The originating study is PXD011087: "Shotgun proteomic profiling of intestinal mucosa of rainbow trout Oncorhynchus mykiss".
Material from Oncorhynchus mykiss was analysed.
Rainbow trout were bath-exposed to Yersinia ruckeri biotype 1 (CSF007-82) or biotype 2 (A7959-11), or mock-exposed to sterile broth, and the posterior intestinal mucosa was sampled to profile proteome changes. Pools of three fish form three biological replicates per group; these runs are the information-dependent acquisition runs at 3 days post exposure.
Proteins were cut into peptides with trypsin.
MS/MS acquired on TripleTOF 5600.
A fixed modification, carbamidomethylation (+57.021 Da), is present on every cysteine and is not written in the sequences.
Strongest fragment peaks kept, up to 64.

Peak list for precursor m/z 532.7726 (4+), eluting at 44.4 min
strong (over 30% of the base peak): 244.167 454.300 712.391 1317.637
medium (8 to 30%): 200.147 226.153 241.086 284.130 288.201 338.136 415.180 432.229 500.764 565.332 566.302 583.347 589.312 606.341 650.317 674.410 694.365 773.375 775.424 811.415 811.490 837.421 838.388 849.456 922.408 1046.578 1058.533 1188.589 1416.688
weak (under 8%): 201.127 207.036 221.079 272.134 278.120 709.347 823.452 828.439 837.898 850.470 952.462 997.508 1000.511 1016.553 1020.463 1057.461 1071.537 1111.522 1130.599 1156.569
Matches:
  IFRGDKPADMGEVEEPLPK (99%)
PTMs: none | Monoisotopic mass: 2127.0670 Da | Matched intensity: 56% | Bond coverage: 8 of 18 | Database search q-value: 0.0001 | Protein match: Membrane-associated progesterone receptor component 1 (PGMRC1, Q8AY40) | Residues: 38-56 | Precursor neutral mass: 2127.061 Da | Residues the ladder does not order: I1-D5, K6-D9, M10-G11, P16-L17, P18-K19
Peak labels: b12 at 1317.64, y2 at 244.17, y4 at 454.30, y6 at 712.39, y5-H2O at 565.33, b5 at 589.31, b14^2 at 773.38, b9^2 at 500.76, y5 at 583.35, b11 at 1188.59, b13 at 1416.69, b12-H2O^2 at 650.32, b15^2 at 837.90